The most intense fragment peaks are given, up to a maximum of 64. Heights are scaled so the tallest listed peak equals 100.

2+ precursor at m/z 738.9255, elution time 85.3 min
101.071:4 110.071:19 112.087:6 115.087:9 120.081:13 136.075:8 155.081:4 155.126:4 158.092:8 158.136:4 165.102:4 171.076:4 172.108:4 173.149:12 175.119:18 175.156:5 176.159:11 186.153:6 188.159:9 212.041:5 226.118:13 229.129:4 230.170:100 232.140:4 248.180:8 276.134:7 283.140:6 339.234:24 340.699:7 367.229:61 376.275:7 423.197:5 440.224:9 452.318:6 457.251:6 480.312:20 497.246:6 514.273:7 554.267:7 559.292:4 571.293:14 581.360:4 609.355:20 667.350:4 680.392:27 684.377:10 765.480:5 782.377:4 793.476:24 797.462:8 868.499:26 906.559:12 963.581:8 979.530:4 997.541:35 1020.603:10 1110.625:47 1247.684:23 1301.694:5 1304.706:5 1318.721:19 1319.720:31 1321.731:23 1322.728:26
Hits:
- [+229.1629]-HIEALLGGPQGR (confident)
Modifications: a TMT 6/10/11-plex tag on the N-terminus
Chemical formula: C62[13C]4H110N19[15N]O18
Explained intensity: 68%
Cleavages seen: 10 of 11
Protein's organism: Mus musculus
Assignments:
230.170,intact tag
367.229,b1
1110.625,y11
997.541,y10
680.392,b4
868.499,y9
793.476,b5
339.234,a1
609.355,b3
480.312,b2
110.071,immonium H
175.119,y1
571.293,y6
226.118,internal-PQ
906.559,b6
684.377,y7
1020.603,b8
440.224,y4-NH3
158.092,y1-NH3
797.462,y8
963.581,b7
554.267,y6-NH3
514.273,y5
283.140,internal-GPQ
112.087,immonium R-NH3
497.246,y5-NH3
452.318,a2
457.251,y4
765.480,a5
155.081,internal-GP
979.530,y10-H2O
101.071,immonium Q
232.140,y2
667.350,y7-NH3
581.360,a3

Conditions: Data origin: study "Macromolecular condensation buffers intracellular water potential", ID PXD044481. Species: Mus musculus. The proteins were cleaved with trypsin. Instrument and fragmentation method: Q Exactive, HCD.